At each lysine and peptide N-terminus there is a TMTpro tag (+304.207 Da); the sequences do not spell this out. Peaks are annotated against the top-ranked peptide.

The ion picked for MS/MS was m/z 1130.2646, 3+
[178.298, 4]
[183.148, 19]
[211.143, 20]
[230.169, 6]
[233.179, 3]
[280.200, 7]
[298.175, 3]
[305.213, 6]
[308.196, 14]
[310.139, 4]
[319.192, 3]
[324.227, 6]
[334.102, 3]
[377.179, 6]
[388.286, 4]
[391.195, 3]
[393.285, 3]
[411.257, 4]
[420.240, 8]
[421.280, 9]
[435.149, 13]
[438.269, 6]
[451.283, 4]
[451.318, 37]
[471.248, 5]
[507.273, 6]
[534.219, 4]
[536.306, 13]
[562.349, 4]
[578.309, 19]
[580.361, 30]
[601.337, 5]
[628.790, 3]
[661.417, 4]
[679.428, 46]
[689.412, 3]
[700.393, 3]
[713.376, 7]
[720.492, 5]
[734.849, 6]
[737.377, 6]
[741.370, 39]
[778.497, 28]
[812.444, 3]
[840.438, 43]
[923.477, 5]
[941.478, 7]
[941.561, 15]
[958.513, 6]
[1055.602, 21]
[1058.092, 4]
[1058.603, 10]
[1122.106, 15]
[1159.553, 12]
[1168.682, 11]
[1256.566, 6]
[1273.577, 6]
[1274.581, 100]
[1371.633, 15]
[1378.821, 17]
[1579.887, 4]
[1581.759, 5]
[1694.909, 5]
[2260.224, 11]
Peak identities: 451.318 (y1 +K) | 580.361 (y2 +E) | 679.428 (y3 +V) | 778.497 (y4 +V) | 941.561 (y5 +Y) | 1055.602 (y6 +N) | 1168.682 (y7 +I) | 1378.821 (y9 +PI) | 1579.887 (y12 +GGS) | 1694.909 (y13 +D) | 1058.092 (y17 2+) | 420.240 (b1 +D) | 507.273 (b2 +S) | 578.309 (b3 +A) | 741.370 (b4 +Y) | 840.438 (b5 +V) | 941.478 (b6 +T) | 1159.553 (b7 +W[Dioxidation]) | 1274.581 (b8 +D) | 1371.633 (b9 +P) | 1581.759 (b11 +PI) | 562.349 (y2-H2O) | 661.417 (y3-H2O) | 923.477 (b6-H2O) | 1256.566 (b8-H2O) | 713.376 (a4) | 812.444 (a5) | 183.148 (int. PI-CO) | 211.143 (int. PI) | 298.175 (int. SPI) | 308.196 (int. PPI) | 310.139 (int. DPP) | 324.227 (int. PII) | 334.102 (int. W[Dioxidation]D) | 377.179 (int. NYV) | 391.195 (int. INY) | 411.257 (int. SPII) | 421.280 (int. PPII) | 435.149 (int. TW[Dioxidation]D) | 438.269 (int. PIIN) | 534.219 (int. VTW[Dioxidation]D) | 536.306 (int. PPIID) | 305.213 (tag ion)
Rank 1: DSAYVTW[Dioxidation]DPPIIDGGSPIINYVVEK
Conf.: 90%
Species: Mus musculus
Residues whose order the peaks leave open: P10-I11, G14-S16, P17-I18

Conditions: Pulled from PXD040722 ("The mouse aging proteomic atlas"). Sample: Mus musculus. Proteins were digested with trypsin. Run on Orbitrap Fusion Lumos.